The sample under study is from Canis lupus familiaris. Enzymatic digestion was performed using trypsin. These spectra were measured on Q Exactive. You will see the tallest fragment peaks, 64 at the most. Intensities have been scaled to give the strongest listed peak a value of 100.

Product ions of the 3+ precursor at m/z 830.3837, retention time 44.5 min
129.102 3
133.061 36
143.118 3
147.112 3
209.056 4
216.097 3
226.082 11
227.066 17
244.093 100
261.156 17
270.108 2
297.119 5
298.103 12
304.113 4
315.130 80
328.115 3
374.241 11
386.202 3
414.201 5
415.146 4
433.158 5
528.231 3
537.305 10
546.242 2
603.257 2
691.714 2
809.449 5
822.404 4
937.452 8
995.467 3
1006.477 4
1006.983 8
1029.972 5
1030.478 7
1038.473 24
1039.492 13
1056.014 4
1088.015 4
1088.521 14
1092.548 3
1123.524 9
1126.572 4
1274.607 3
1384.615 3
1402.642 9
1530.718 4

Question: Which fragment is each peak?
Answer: y1 at 147.11, y2 at 261.16, y3 at 374.24, y4 at 537.31, y7 at 809.45, y10 at 1126.57, y12 at 1402.64, y13 at 1530.72, y14(2+) at 822.40, y16(2+) at 937.45, y18(2+) at 1038.47, y19(2+) at 1088.02, y20(2+) at 1123.52, b2 at 244.09, b3 at 315.13, b4 at 414.20, y1-H2O at 129.10, y12-H2O at 1384.62, y18-CH4SO(2+) at 1006.48, y18-NH3(2+) at 1029.97, y19-CH4SO(2+) at 1056.01, b2-H2O at 226.08, b2-NH3 at 227.07, b3-H2O at 297.12, b3-NH3 at 298.10, a2 at 216.10, a4 at 386.20, internal SDT at 304.11, internal SDTE at 433.16, y18-CH4SO(2+) iso1 at 1006.98, y18-NH3(2+) iso1 at 1030.48

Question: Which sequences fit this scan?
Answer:
  DQAVSDTELQEM[+15.9949]STEGSKYINK - confident, 99%

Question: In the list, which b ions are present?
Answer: b2, b3 and b4.

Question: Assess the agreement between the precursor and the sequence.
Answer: By calculation the m/z is 830.3831, which means an error of +0.7 ppm.